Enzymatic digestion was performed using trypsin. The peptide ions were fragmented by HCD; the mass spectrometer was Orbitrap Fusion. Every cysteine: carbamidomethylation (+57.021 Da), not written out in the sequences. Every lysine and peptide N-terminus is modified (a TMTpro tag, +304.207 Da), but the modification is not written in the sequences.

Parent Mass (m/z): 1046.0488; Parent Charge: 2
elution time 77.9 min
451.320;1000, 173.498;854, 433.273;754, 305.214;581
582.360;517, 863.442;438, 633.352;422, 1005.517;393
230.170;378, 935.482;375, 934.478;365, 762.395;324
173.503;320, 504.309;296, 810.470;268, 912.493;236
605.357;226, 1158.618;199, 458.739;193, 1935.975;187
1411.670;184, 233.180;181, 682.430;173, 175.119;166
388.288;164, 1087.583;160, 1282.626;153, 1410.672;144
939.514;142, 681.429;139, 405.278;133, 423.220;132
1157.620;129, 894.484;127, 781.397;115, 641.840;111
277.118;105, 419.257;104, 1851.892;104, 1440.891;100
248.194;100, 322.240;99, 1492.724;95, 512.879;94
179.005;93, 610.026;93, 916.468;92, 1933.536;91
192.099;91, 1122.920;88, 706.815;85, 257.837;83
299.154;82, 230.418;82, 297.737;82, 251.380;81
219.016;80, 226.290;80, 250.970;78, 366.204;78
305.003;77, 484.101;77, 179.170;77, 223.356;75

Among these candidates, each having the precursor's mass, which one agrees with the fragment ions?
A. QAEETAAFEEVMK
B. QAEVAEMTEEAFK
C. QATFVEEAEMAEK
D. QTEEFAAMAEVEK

Choose A, QAEETAAFEEVMK.

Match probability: 99%
What each peak is: int. FE at 277.12; tag ion at 305.21; a1+ at 405.28; b1+ at 433.27; y1+ at 451.32; b2+ at 504.31; y2+ at 582.36; a3+ at 605.36; b3+ at 633.35; y3+ at 681.43; b4+ at 762.40; y4+ at 810.47; b5+ at 863.44; b6-H2O+ at 916.47; b6+ at 934.48; b6+ iso1 at 935.48; y5+ at 939.51; b7+ at 1005.52; y7+ at 1157.62; b10+ at 1410.67; b10+ iso1 at 1411.67; b11-NH3+ at 1492.72